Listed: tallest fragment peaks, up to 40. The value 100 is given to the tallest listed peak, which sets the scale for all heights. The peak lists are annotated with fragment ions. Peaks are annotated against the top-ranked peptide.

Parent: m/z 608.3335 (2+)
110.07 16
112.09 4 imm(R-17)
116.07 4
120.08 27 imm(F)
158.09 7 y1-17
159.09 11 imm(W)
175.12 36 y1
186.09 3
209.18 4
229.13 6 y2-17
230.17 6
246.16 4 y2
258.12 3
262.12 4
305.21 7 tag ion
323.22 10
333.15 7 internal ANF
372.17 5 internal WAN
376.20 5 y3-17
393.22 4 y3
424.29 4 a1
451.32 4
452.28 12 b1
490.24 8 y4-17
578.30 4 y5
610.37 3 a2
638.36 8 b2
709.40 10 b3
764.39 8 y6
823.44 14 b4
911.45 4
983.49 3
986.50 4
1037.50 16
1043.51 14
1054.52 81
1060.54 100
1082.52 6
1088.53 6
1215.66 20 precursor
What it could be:
1. (+304.21)-FWANFAR (99%)
Molecular formula: C53[13C]7H83N13[15N]2O12
Theoretical neutral mass: 1214.6521 Da
Mass error: +0.3 ppm
Matched intensity: 43%
Backbone bonds with an ion: 6 of 6
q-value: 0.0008

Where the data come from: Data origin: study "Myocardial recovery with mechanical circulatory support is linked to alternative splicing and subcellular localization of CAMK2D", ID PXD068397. Source organism: Homo sapiens. Protease: trypsin. The measurements were made on Q Exactive HF-X. Multiply charged fragments may be listed at their singly charged m/z, since the data were charge-deconvoluted.